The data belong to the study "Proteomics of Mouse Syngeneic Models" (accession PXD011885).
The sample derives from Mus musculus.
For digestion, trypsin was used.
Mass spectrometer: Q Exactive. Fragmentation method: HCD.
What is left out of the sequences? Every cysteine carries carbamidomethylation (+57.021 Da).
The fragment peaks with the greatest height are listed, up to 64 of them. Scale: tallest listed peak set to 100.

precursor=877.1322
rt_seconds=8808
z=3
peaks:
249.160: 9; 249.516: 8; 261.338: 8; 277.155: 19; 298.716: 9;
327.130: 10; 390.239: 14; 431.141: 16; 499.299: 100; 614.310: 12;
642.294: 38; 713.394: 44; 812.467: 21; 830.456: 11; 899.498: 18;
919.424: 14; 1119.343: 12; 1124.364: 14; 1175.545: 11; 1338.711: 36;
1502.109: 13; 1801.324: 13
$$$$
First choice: LYILFPLDCGVPDNLSVVDPNIR
ID confidence: fairly high
Mods: only the fixed ones | Explained intensity: 68% | Backbone bonds with an ion: 7 of 22 | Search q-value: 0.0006 | Organism: Mus musculus | Stretches of unproven order: L1-Y2, L4-V11, P12-L15, V18-D19, P20-R23
Peak annotations: y4+ = 499.299; y6+ = 713.394; y7+ = 812.467; y8+ = 899.498; y12+ = 1338.711; b2+ = 277.155; b3+ = 390.239; a2+ = 249.160; internal-PDN = 327.130; internal-PLDCGV = 642.294